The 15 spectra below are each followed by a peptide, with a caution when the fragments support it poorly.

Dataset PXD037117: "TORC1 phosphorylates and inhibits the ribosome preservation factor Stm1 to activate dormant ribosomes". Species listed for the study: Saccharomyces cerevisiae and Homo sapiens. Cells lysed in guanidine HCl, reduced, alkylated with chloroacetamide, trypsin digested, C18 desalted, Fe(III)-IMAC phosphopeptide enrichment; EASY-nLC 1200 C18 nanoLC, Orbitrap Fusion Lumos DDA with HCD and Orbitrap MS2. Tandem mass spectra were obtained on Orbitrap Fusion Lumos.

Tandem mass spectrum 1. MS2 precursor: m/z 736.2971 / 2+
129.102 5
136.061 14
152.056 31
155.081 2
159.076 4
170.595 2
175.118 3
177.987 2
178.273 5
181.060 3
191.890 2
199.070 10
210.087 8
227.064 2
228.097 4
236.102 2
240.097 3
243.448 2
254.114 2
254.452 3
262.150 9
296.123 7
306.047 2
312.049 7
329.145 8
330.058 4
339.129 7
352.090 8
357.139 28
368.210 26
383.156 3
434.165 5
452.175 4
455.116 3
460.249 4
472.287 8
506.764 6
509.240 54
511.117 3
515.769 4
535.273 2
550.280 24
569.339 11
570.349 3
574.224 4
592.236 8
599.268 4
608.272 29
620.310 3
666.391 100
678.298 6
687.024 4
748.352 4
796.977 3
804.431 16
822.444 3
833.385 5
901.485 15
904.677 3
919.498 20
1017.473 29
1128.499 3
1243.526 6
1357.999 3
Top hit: ASS(+79.97)EPSS(+79.97)PPPISR [very likely]
Modified residues: phosphorylation on S3 and phosphorylation on S7
Molecular formula: C55H92N16O27P2
Marked peaks: 159.08 [b(2)] | 175.12 [y(1)] | 228.10 [b(3)-H3PO4] | 262.15 [y(2)] | 352.09 [internal PSS(+79.97)] | 357.14 [b(4)-H3PO4] | 368.21 [y(7)-H3PO4^2] | 455.12 [b(4)] | 460.25 [y(9)-H3PO4^2] | 472.29 [y(4)] | 509.24 [y(9)^2] | 569.34 [y(5)] | 570.35 [y(5)+i] | 608.27 [y(11)-H3PO4^2] | 666.39 [y(6)] | 822.44 [y(8)-H3PO4] | 833.39 [y(7)] | 919.50 [y(9)-H3PO4] | 1017.47 [y(9)] | 1128.50 [y(10)-H2O]

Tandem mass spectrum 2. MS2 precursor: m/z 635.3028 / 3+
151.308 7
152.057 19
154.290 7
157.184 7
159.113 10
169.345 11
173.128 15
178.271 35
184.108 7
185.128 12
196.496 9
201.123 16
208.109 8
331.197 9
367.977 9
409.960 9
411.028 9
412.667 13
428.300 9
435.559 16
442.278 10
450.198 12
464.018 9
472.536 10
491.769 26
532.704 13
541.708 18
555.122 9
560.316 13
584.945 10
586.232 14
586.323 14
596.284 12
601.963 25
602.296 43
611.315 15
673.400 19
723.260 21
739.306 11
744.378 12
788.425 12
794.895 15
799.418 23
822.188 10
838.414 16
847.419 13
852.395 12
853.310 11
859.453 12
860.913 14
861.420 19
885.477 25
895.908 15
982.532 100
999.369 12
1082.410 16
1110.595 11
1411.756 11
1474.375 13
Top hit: LSTSS(+79.97)THQPPDLSQIGR [toss-up]; LSTS(+79.97)STHQPPDLSQIGR [long shot]; LSTSST(+79.97)HQPPDLSQIGR [long shot]; LST(+79.97)SSTHQPPDLSQIGR [long shot]
The peaks do not settle the modification site.
Marked peaks for the leading candidate: 173.13 [a(2)] | 201.12 [b(2)] | 491.77 [y(9)^2] | 560.32 [y(5)] | 673.40 [y(6)] | 788.43 [y(7)] | 852.40 [y(15)^2] | 885.48 [y(8)] | 895.91 [y(16)^2] | 982.53 [y(9)] | 1110.60 [y(10)]

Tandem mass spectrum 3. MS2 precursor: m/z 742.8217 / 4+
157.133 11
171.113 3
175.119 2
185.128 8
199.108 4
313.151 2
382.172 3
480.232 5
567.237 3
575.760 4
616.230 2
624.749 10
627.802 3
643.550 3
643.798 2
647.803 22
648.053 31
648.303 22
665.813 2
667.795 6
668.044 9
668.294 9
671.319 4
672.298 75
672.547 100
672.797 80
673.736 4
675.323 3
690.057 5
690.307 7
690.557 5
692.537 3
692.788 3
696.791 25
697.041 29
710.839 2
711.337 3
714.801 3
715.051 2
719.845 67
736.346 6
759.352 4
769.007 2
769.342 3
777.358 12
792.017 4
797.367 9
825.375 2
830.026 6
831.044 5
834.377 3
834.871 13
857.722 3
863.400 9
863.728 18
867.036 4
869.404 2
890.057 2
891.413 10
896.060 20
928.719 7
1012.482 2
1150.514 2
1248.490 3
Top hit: unassigned

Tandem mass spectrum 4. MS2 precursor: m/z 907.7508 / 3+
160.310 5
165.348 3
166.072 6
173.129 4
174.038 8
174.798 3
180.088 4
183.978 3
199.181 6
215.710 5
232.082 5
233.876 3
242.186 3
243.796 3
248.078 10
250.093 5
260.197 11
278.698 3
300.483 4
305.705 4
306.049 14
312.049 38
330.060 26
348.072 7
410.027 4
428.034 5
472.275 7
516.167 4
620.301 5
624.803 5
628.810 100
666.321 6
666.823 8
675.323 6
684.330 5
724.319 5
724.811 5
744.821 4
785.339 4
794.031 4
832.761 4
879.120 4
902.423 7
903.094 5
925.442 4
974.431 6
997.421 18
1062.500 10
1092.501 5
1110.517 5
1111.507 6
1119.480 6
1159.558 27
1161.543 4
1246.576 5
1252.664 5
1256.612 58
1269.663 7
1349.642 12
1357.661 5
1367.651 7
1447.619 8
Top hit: unknown

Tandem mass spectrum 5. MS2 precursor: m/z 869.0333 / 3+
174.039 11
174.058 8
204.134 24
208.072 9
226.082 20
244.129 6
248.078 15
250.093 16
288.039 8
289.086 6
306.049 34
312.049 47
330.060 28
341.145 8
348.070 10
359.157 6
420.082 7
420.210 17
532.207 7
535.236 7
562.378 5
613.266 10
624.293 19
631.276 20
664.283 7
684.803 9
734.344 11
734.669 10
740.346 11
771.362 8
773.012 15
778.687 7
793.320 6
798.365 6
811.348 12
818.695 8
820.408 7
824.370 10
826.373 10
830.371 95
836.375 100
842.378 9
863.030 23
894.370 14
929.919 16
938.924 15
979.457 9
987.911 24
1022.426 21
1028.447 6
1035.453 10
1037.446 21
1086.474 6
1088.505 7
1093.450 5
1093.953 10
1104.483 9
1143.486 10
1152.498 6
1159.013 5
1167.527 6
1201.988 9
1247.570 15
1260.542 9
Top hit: (+42.01)-MDDKVSEKESS(+79.97)PKQTEEDSEGK [very likely]; (+42.01)-MDDKVSEKES(+79.97)SPKQTEEDSEGK [long shot]
The peaks do not settle the modification site.
Modified residues: acetylation on the N-terminus and phosphorylation on S11
Molecular formula: C101H166N27O49PS
Marked peaks for the leading candidate: 174.06 [b(1)] | 204.13 [y(2)] | 244.13 [internal DK] | 289.09 [b(2)] | 359.16 [internal DDK] | 420.21 [y(4)] | 532.21 [b(4)] | 535.24 [y(5)] | 613.27 [b(5)-H2O] | 624.29 [y(11)^2] | 631.28 [b(5)] | 664.28 [y(6)] | 734.67 [y(19)^3] | 773.01 [y(20)^3] | 793.32 [y(7)] | 811.35 [y(21)^3] | 836.38 [parent-H3PO4^3] | 863.03 [parent-H2O^3] | 894.37 [y(8)] | 938.92 [y(17)-H3PO4^2] | 987.91 [y(17)^2] | 1022.43 [y(9)] | 1028.45 [y(18)-H2O^2] | 1037.45 [y(18)^2] | 1086.47 [b(9)-H2O] | 1093.45 [b(18)^2] | 1093.95 [b(18)^2+i] | 1104.48 [b(9)] | 1152.50 [b(20)-H3PO4^2] | 1159.01 [y(20)^2] | 1167.53 [y(21)-H3PO4^2] | 1247.57 [y(11)] | 1260.54 [b(11)-H3PO4]

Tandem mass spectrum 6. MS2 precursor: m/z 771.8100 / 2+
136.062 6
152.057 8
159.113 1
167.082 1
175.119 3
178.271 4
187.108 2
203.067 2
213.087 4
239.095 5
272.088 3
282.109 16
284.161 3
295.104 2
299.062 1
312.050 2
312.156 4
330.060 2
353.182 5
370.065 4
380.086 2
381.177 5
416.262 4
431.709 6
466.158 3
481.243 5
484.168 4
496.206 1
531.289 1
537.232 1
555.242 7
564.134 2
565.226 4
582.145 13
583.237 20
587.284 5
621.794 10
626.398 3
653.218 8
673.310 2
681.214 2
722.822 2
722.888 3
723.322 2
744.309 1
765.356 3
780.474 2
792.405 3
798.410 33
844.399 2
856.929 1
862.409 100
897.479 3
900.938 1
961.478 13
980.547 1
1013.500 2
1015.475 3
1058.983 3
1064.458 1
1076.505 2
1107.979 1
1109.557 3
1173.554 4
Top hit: SDS(+79.97)PDVPSM(+15.99)DQIR [near certain]
Modified residues: phosphorylation on S3 and oxidation on M9
Molecular formula: C58H96N17O28PS
Marked peaks: 175.12 [y(1)] | 203.07 [b(2)] | 213.09 [internal PD] | 272.09 [b(3)-H3PO4] | 284.16 [internal VPS] | 312.16 [internal PDV] | 370.07 [b(3)] | 380.09 [internal DS(+79.97)P] | 416.26 [y(3)] | 431.71 [y(7)^2] | 481.24 [y(8)^2] | 484.17 [b(5)-H3PO4] | 531.29 [y(4)] | 564.13 [b(5)-H2O] | 582.15 [b(5)] | 583.24 [b(6)-H3PO4] | 587.28 [y(10)^2] | 621.79 [y(11)-H3PO4^2] | 653.22 [a(6)] | 681.21 [b(6)] | 722.82 [parent-H3PO4^2] | 723.32 [parent-H3PO4^2+i] | 765.36 [y(6)] | 798.41 [y(7)-CH4SO] | 844.40 [y(7)-H2O] | 862.41 [y(7)] | 897.48 [y(8)-CH4SO] | 961.48 [y(8)] | 1076.51 [y(9)] | 1109.56 [y(10)-CH4SO] | 1173.55 [y(10)]

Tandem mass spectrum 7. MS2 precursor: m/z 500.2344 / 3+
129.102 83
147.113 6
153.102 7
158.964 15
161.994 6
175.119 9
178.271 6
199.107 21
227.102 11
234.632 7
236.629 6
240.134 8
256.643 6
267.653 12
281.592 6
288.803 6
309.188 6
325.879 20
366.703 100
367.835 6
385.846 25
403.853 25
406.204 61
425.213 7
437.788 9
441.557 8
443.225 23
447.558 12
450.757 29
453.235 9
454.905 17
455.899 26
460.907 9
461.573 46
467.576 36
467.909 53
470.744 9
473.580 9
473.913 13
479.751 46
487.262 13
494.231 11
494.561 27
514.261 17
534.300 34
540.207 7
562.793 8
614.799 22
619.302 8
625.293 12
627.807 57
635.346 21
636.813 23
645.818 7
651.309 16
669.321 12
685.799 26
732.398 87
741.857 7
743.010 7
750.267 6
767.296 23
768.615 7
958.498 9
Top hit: KGSTS(+79.97)PEPTKGSSR [very likely]
Modified residues: phosphorylation on S5
Molecular formula: C57H100N19O26P
Marked peaks: 175.12 [y(1)] | 199.11 [internal PT] | 227.10 [internal PE] | 267.65 [y(5)^2] | 366.70 [y(7)^2] | 406.20 [y(4)] | 443.23 [b(5)-H3PO4] | 467.58 [parent-H3PO4^3] | 467.91 [parent-H3PO4^3+i] | 470.74 [y(9)-H2O^2] | 479.75 [y(9)^2] | 494.23 [parent-H2O^3] | 494.56 [parent-NH3^3] | 514.26 [y(10)-H3PO4^2] | 534.30 [y(5)] | 635.35 [y(6)] | 636.81 [y(13)-H3PO4^2] | 669.32 [b(7)-H3PO4] | 685.80 [y(13)^2] | 732.40 [y(7)] | 750.27 [b(7)-NH3] | 767.30 [b(7)] | 958.50 [y(9)]

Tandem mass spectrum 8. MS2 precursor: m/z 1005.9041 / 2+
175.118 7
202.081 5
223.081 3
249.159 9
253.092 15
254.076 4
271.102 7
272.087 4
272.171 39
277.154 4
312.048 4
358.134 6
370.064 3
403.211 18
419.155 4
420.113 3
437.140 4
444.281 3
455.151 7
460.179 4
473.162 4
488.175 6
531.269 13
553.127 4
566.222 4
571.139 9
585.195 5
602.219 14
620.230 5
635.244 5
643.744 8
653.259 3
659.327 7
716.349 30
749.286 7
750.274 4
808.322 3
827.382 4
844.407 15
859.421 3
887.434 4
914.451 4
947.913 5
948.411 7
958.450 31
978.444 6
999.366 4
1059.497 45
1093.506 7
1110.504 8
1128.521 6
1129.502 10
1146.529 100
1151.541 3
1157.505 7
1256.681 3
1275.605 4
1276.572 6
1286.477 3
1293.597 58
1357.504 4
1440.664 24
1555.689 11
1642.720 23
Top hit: NSS(+79.97)SDFFSTNQGQQMPR [likely]; NS(+79.97)SSDFFSTNQGQQMPR [long shot]; NSSS(+79.97)DFFSTNQGQQMPR [long shot]
The peaks do not settle the modification site.
Marked peaks for the leading candidate: 175.12 [y(1)] | 202.08 [b(2)] | 271.10 [b(3)-H3PO4] | 272.17 [y(2)] | 358.13 [b(4)-H3PO4] | 370.06 [internal S(+79.97)SD] | 403.21 [y(3)] | 473.16 [b(5)-H3PO4] | 531.27 [y(4)] | 553.13 [b(5)-H2O] | 571.14 [b(5)] | 620.23 [b(6)-H3PO4] | 659.33 [y(5)] | 716.35 [y(6)] | 827.38 [y(7)-NH3] | 844.41 [y(7)] | 958.45 [y(8)] | 1059.50 [y(9)] | 1128.52 [y(10)-H2O] | 1129.50 [y(10)-NH3] | 1146.53 [y(10)] | 1276.57 [y(11)-NH3] | 1293.60 [y(11)] | 1440.66 [y(12)] | 1555.69 [y(13)] | 1642.72 [y(14)]

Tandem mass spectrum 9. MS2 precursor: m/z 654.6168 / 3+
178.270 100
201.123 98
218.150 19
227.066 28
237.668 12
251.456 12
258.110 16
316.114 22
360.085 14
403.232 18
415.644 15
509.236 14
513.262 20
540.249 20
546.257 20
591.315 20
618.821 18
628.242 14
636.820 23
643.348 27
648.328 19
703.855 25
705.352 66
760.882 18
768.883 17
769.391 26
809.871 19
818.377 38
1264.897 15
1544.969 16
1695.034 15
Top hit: unassigned

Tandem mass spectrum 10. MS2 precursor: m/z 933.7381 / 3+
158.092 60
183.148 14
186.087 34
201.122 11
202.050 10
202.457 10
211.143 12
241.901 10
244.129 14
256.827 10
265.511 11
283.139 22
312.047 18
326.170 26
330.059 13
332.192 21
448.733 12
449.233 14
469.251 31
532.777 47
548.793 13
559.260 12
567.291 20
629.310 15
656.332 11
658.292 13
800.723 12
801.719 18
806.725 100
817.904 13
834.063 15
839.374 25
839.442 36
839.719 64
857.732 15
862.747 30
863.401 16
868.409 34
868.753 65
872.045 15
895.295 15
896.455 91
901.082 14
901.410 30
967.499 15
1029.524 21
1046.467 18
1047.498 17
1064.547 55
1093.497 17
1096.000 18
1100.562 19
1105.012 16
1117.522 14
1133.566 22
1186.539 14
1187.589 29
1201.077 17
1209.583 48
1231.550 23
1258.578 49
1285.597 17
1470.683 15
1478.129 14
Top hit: no peptide assigned

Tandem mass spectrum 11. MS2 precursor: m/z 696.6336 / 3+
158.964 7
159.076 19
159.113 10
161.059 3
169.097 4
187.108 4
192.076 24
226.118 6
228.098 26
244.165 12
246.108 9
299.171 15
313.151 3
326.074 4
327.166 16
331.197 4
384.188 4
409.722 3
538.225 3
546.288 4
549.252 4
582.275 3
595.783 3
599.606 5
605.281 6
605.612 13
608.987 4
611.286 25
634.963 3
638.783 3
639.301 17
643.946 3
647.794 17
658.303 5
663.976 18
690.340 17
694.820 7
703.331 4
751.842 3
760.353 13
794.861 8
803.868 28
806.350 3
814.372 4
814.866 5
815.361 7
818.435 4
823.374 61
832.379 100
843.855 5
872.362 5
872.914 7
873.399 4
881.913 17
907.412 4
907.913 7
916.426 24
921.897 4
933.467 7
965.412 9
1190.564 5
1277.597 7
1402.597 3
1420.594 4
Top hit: SASVGS(+79.97)NQSEQDKGSSQSPK [very likely]
Modified residues: phosphorylation on S6
Molecular formula: C78H131N26O39P
Marked peaks: 159.08 [b(2)] | 159.11 [internal SV-CO] | 169.10 [internal SV-H2O] | 187.11 [internal SV] | 228.10 [b(3)-H2O] | 244.17 [y(2)] | 246.11 [b(3)] | 313.15 [internal QSP] | 327.17 [b(4)-H2O] | 331.20 [y(3)] | 384.19 [b(5)-H2O] | 409.72 [y(8)^2] | 546.29 [y(5)] | 595.78 [y(11)^2] | 639.30 [y(12)^2] | 643.95 [y(18)^3] | 663.98 [parent-H3PO4^3] | 690.34 [y(7)] | 694.82 [y(13)-NH3^2] | 703.33 [y(13)^2] | 751.84 [y(14)-NH3^2] | 760.35 [y(14)^2] | 794.86 [y(15)-H3PO4^2] | 818.44 [y(8)] | 823.37 [y(16)-H3PO4^2] | 843.86 [y(15)^2] | 872.36 [y(16)^2] | 872.91 [y(17)-H3PO4^2] | 921.90 [y(17)^2] | 933.47 [y(9)] | 965.41 [y(18)^2] | 1190.56 [y(11)] | 1277.60 [y(12)]

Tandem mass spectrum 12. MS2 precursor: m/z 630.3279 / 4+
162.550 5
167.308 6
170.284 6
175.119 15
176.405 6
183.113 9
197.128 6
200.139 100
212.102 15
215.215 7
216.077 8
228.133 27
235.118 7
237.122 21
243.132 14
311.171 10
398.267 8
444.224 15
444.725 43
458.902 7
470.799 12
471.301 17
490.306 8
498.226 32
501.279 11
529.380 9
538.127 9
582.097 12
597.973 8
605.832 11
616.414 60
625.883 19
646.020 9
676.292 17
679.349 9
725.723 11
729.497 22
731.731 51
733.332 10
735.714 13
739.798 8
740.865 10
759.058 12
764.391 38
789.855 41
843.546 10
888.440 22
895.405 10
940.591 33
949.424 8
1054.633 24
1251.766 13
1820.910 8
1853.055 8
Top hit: no confident match

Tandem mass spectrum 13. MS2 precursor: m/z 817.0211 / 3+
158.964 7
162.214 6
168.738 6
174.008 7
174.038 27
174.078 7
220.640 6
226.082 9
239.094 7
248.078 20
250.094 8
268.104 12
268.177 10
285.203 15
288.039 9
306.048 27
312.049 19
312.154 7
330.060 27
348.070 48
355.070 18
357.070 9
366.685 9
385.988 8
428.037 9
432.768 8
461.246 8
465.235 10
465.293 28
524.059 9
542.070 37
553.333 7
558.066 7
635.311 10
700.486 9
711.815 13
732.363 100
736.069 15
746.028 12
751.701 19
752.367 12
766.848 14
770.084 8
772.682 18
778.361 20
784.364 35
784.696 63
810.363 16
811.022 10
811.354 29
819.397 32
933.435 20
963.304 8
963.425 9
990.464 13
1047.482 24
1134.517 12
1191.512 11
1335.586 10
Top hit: KRPTS(+79.97)PS(+79.97)ISGSGSGGNSPSSSAGAR [toss-up]; KRPT(+79.97)S(+79.97)PSISGSGSGGNSPSSSAGAR [toss-up]; KRPT(+79.97)SPS(+79.97)ISGSGSGGNSPSSSAGAR [long shot]; KRPTS(+79.97)PSIS(+79.97)GSGSGGNSPSSSAGAR [long shot]
The peaks do not settle the modification site.
Marked peaks for the leading candidate: 268.18 [b(2)-NH3] | 285.20 [b(2)] | 366.69 [y(8)^2] | 461.25 [y(5)] | 465.24 [b(8)-H3PO4^2] | 465.29 [b(4)-H2O] | 635.31 [y(7)] | 711.82 [y(17)^2] | 732.36 [y(8)] | 766.85 [b(16)-H3PO4^2] | 784.36 [parent-H3PO4^3] | 784.70 [parent-H3PO4^3+i] | 810.36 [b(17)-H3PO4^2] | 811.02 [parent-H2O^3] | 811.35 [parent-NH3^3] | 819.40 [y(9)] | 933.44 [y(10)] | 990.46 [y(11)] | 1047.48 [y(12)] | 1134.52 [y(13)] | 1335.59 [y(16)]

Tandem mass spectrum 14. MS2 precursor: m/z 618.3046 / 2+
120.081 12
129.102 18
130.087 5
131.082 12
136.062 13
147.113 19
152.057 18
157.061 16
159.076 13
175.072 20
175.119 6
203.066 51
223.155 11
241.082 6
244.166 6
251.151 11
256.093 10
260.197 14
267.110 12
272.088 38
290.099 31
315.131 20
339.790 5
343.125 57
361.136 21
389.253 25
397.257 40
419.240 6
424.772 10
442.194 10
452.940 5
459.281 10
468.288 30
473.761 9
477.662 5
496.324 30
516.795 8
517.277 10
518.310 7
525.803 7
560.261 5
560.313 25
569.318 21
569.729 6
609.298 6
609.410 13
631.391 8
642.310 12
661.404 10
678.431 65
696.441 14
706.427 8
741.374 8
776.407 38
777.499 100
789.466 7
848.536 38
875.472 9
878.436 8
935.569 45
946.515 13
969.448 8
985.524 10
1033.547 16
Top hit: SDSAVS(+79.97)IVHLK [near certain]
Modified residues: phosphorylation on S6
Molecular formula: C50H87N14O20P
Marked peaks: 129.10 [y(1)-H2O] | 130.09 [y(1)-NH3] | 131.08 [internal SA-CO] | 147.11 [y(1)] | 159.08 [internal SA] | 175.07 [a(2)] | 203.07 [b(2)] | 223.16 [internal HL-CO] | 251.15 [internal HL] | 260.20 [y(2)] | 272.09 [b(3)-H2O] | 290.10 [b(3)] | 343.13 [b(4)-H2O] | 361.14 [b(4)] | 389.25 [y(7)-H3PO4^2] | 397.26 [y(3)] | 424.77 [y(8)-H3PO4^2] | 442.19 [b(5)-H2O] | 468.29 [y(9)-H3PO4^2] | 473.76 [y(8)^2] | 496.32 [y(4)] | 517.28 [y(9)^2] | 525.80 [y(10)-H3PO4^2] | 569.32 [parent-H3PO4^2] | 609.30 [parent-H2O^2] | 609.41 [y(5)] | 642.31 [b(7)-H3PO4] | 678.43 [y(6)-H3PO4] | 741.37 [b(8)-H3PO4] | 776.41 [y(6)] | 777.50 [y(7)-H3PO4] | 848.54 [y(8)-H3PO4] | 875.47 [y(7)] | 878.44 [b(9)-H3PO4] | 935.57 [y(9)-H3PO4] | 946.52 [y(8)] | 1033.55 [y(9)]

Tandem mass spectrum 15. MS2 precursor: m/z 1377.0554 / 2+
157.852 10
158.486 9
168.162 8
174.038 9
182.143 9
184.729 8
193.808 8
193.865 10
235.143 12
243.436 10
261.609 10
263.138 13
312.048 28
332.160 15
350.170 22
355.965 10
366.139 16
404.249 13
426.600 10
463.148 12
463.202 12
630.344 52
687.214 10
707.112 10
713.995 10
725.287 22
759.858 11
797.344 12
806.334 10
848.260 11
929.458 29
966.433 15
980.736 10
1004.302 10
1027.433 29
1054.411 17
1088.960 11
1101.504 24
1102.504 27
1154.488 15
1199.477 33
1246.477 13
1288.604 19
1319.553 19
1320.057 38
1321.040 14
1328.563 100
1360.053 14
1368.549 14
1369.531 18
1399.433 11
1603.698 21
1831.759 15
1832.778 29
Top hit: no reliable match